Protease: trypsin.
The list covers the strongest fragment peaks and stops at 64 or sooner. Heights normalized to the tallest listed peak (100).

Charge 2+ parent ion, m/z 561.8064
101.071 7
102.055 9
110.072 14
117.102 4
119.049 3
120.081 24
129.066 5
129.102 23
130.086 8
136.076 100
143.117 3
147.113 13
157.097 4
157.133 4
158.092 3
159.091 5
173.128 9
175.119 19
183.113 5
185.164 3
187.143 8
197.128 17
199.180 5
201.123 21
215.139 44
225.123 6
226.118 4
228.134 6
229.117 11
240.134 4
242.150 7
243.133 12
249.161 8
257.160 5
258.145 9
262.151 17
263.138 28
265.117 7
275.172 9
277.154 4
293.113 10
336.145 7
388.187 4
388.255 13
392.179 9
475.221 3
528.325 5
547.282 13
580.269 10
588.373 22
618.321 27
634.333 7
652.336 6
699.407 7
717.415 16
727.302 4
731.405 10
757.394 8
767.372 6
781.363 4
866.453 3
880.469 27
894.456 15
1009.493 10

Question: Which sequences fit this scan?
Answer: ELYESILQK
Probability: 99%

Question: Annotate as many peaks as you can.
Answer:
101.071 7 imm Q
102.055 9 a1
110.072 14 unknown
117.102 4 unknown
119.049 3 unknown
120.081 24 unknown
129.066 5 unknown
129.102 23 y1-H2O
130.086 8 y1-NH3
136.076 100 imm Y
143.117 3 unknown
147.113 13 y1
157.097 4 unknown
157.133 4 unknown
158.092 3 unknown
159.091 5 unknown
173.128 9 unknown
175.119 19 unknown
183.113 5 unknown
185.164 3 unknown
187.143 8 unknown
197.128 17 unknown
199.180 5 unknown
201.123 21 unknown
215.139 44 a2
225.123 6 b2-H2O
226.118 4 unknown
228.134 6 unknown
229.117 11 unknown
240.134 4 unknown
242.150 7 unknown
243.133 12 b2
249.161 8 unknown
257.160 5 y2-H2O
258.145 9 y2-NH3
262.151 17 unknown
263.138 28 unknown
265.117 7 unknown
275.172 9 y2
277.154 4 unknown
293.113 10 unknown
336.145 7 unknown
388.187 4 b3-H2O
388.255 13 y3
392.179 9 unknown
475.221 3 unknown
528.325 5 unknown
547.282 13 unknown
580.269 10 unknown
588.373 22 y5
618.321 27 unknown
634.333 7 unknown
652.336 6 unknown
699.407 7 y6-H2O
717.415 16 y6
727.302 4 unknown
731.405 10 unknown
757.394 8 unknown
767.372 6 unknown
781.363 4 unknown
866.453 3 unknown
880.469 27 unknown
894.456 15 unknown
1009.493 10 unknown

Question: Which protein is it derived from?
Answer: Phosphatidate cytidylyltransferase, mitochondrial (Tamm41, Q3TUH1), residues 214 to 222.

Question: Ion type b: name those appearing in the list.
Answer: b2.

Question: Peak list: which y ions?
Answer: y1, y2, y3, y5 and y6.